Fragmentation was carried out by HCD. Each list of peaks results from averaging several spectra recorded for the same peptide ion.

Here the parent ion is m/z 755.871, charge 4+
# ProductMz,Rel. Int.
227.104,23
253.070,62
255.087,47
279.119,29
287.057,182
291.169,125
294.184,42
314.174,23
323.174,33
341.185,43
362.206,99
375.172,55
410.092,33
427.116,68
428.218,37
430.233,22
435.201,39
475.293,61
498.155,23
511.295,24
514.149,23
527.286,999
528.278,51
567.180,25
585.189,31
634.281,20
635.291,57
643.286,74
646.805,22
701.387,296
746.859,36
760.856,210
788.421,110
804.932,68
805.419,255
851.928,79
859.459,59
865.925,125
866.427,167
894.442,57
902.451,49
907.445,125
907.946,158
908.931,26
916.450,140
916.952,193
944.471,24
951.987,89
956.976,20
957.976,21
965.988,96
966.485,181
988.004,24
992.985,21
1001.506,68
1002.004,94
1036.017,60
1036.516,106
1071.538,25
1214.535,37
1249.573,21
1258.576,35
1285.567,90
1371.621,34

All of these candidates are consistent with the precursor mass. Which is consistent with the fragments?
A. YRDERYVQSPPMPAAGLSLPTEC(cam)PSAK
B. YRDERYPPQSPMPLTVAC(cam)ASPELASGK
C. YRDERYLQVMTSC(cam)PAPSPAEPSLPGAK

Final answer: B, YRDERYPPQSPMPLTVAC(cam)ASPELASGK. Matched fragment ions of the b and y series: 2 for A, 14 for B and 2 for C.

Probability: 99%
Interpreted peaks: {"291.169": "y(3)+", "314.174": "internal-ELA", "323.174": "internal-PPQ", "362.206": "y(4)+", "430.233": "y(9)++", "435.201": "b(3)+", "475.293": "y(5)+", "646.805": "b(10)++", "701.387": "y(7)+", "760.856": "b(12)++", "788.421": "y(8)+", "859.459": "y(9)+", "865.925": "b(14)++", "866.427": "b(14)++ isotope", "907.445": "b(15)-H2O++", "907.946": "b(15)-H2O++ isotope", "916.450": "b(15)++", "916.952": "b(15)++ isotope", "956.976": "b(16)-H2O++", "965.988": "b(16)++", "966.485": "b(16)++ isotope", "992.985": "b(17)-NH3++", "1001.506": "b(17)++", "1002.004": "b(17)++ isotope"}